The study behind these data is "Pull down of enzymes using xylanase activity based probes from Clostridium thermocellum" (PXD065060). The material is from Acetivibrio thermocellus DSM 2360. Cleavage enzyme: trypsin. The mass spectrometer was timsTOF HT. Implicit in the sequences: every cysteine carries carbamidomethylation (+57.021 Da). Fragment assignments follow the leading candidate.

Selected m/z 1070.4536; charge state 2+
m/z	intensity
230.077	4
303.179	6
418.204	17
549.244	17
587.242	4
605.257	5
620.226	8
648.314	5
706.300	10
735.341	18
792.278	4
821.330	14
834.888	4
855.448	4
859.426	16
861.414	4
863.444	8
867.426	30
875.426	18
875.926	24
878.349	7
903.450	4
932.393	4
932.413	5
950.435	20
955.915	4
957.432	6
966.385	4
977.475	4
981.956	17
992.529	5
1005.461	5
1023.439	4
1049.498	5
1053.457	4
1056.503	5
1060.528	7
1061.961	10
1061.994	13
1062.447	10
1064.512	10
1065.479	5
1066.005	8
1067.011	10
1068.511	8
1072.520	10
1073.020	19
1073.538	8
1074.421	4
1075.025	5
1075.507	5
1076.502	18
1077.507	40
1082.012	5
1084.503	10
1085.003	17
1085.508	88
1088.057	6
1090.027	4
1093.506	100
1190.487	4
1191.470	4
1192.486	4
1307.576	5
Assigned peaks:
303.179 → y2 +QR
418.204 → y3 +D
549.244 → y4 +M
648.314 → y5 +V
735.341 → y6 +S
950.435 → y8 +SQ
1049.498 → y9 +V
955.915 → y16++
230.077 → b2 +DN
620.226 → b5 +FQD
1190.487 → b10
932.413 → y8-H2O
1061.961 → parent-NH3++
Potential peptides:
1) DNFQDNGNWVSQSVMDQR - 99%
Mods: none
Elemental formula: C88H130N28O33S
Monoisotopic mass: 2138.9076 Da
Intensity explained: 16%
Residues the ladder does not order: D1-N2, F3-D5, N6-W9, S11-Q12, Q17-R18